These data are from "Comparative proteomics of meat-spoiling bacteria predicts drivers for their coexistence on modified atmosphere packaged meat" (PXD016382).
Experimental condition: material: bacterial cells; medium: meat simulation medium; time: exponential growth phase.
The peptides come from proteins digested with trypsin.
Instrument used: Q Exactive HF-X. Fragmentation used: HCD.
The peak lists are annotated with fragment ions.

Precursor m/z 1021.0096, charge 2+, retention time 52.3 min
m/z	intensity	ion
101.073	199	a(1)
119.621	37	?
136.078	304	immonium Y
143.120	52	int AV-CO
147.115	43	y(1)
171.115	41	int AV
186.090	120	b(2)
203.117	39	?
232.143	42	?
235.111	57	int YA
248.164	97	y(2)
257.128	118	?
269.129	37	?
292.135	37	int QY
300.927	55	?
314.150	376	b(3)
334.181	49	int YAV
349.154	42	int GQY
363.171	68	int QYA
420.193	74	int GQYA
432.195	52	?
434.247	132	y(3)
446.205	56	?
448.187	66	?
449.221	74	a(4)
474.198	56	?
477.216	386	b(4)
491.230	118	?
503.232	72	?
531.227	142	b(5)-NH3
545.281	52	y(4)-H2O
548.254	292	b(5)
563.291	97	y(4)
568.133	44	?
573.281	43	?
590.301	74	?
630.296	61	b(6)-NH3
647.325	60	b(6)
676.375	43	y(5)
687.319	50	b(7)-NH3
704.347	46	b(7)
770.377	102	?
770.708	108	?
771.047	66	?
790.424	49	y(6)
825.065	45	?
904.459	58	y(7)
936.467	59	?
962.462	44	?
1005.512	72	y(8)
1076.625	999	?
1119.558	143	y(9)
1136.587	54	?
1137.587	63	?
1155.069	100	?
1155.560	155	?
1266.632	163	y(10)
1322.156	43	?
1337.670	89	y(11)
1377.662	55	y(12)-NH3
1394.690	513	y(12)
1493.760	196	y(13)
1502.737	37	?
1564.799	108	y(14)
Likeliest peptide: [+57.0215]-AGQYAVGAFNTNNLEWTK 65%
Measured neutral mass: 2040.005 Da